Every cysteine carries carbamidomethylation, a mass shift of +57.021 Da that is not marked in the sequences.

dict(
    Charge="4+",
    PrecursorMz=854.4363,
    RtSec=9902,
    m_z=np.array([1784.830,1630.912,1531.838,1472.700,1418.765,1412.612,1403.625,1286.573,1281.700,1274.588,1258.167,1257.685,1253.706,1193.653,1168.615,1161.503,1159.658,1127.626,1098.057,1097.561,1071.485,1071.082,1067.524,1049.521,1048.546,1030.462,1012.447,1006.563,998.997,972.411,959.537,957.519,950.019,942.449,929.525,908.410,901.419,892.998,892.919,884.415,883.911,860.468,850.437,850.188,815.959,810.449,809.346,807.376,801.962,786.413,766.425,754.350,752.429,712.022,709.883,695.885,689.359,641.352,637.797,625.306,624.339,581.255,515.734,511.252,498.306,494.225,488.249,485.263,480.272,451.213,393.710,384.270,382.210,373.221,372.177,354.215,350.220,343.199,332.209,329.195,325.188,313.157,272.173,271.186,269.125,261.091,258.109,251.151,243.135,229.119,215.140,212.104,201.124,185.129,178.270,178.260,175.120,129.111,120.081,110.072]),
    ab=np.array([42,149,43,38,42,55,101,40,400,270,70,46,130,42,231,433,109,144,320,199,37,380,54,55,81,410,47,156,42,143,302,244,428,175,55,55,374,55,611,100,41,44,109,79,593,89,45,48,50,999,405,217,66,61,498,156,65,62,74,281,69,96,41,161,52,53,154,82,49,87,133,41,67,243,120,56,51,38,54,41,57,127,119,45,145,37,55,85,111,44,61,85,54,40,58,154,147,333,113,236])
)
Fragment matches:
imm H	110.072
imm F	120.081
y1	175.120
a2	201.124
internal PN	212.104
internal LE-28	215.140
b2	229.119
internal LE	243.135
internal LH	251.151
internal ME	261.091
internal PGN	269.125
y2	272.173
y5^2	313.157
internal PNL	325.188
internal HLV	350.220
y3	373.221
internal PGNL	382.210
y7^2	451.213
y4	488.249
b4	498.306
internal PGNLE	511.252
y8^2	515.734
y9^2	581.255
internal PGNLEL	624.339
y5	625.306
y10^2	637.797
b11^2	641.352
b12^2	709.883
y18^3	712.022
y6	754.350
b13^2	766.425
y13-17^2	807.376
b7	810.449
b14^2	815.959
p-17^4	850.188
p-17^4 iso1	850.437
y15-18^2	883.911
y15-17^2	884.415
y15^2	892.919
b16^2	892.998
y7	901.419
a8	929.525
y16^2	942.449
b17^2	950.019
b8	957.519
y17^2	998.997
b18^2	1006.563
y8-18	1012.447
y8	1030.462
y18^2	1067.524
b19^2	1071.082
b20^2	1127.626
y9	1161.503
b10	1168.615
a11	1253.706
y10	1274.588
b11	1281.700
y11	1403.625
b12	1418.765
b13	1531.838
b14	1630.912
y15	1784.830
Plausible peptides:
  DIIRPTNFPNLHLVPGNLELMEFEHDTPR (prob. 99%)
Monoisotopic mass: 3413.7190 Da
Intensity explained: 70%
Backbone bonds with an ion: 22 of 28
Protein match: Plasmid partitioning protein RepAb (repAb, Q2K288)
Observed mass: 3413.716 Da
Stretches of unproven order: D1-I2, I3-R4, P5-N7, P9-N10, P15-G16

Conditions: Sampled organism(s): Rhizobium etli CFN 42. Digestion: trypsin. Instrument used: LTQ. Fragmentation used: HCD.